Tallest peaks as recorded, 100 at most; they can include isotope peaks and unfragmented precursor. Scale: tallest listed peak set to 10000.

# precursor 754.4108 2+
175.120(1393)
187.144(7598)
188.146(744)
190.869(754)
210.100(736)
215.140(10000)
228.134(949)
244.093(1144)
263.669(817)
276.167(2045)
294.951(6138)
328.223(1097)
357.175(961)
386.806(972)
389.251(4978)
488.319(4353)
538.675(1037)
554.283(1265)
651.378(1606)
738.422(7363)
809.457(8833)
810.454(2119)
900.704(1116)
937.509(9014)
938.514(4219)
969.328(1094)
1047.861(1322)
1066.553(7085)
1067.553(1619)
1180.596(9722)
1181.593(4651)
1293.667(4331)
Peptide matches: {"TLINEQASYVLTR": "99%"}
Monoisotopic mass: 1506.8042 Da | Error: +1.9 ppm | Matched intensity: 87% | Backbone bonds with an ion: 11 of 12 | Protein's organism: Homo sapiens | Measured neutral mass: 1506.807 Da | Residues the ladder does not order: T1-L2
Marked peaks:
175.120  y1
276.167  y2
389.251  y3
488.319  y4
651.378  y5
738.422  y6
809.457  y7
937.509  y8
1066.553  y9
1180.596  y10
1293.667  y11
215.140  b2
328.223  b3
554.283  b5-NH3
187.144  a2
228.134  int. IN
244.093  int. NE
357.175  int. INE
188.146  a2 isotope
810.454  y7 isotope
938.514  y8 isotope
1067.553  y9 isotope
1181.593  y10 isotope

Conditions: Taxon: Homo sapiens. Method used for fragmentation: HCD.